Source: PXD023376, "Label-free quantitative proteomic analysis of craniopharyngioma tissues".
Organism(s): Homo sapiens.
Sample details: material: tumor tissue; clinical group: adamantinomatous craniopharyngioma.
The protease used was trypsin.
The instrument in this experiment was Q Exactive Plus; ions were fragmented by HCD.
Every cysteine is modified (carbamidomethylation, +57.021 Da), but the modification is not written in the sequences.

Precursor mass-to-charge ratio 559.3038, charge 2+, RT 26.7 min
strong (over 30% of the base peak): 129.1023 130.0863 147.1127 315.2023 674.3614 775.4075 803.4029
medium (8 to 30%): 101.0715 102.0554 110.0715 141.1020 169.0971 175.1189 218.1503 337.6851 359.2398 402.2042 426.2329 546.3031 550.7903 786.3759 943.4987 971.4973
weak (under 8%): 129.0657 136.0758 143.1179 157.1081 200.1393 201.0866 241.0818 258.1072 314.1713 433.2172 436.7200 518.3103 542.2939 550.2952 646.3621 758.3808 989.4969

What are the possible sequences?
REFIQEPAK
Match probability: 99%
Other contenders: none close

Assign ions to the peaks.
m/z 101.07: imm. Q
m/z 102.06: imm. E
m/z 129.10: y1-H2O
m/z 130.09: y1-NH3
m/z 141.10: PA-CO internal
m/z 147.11: y1
m/z 169.10: PA internal
m/z 200.14: y2-H2O
m/z 218.15: y2
m/z 258.11: QE internal
m/z 315.20: y3
m/z 337.69: b5^2
m/z 402.20: b6^2
m/z 426.23: y4-H2O
m/z 433.22: b3
m/z 518.31: a4
m/z 546.30: b4
m/z 550.30: precursor-H2O^2
m/z 550.79: precursor-NH3^2
m/z 646.36: a5
m/z 674.36: b5
m/z 775.41: a6
m/z 786.38: b6-NH3
m/z 803.40: b6
m/z 943.50: y8-H2O
m/z 971.50: b8

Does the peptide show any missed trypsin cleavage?
The number of missed sites is 1: after R1.

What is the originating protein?
Protein arginine N-methyltransferase 5 (PRMT5, O14744), residues 52 to 60.

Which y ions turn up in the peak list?
y1, y2 and y3.

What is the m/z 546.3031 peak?
What appears at m/z 546.3031 is b4, namely the first 4 residues (REFI), charge 1+.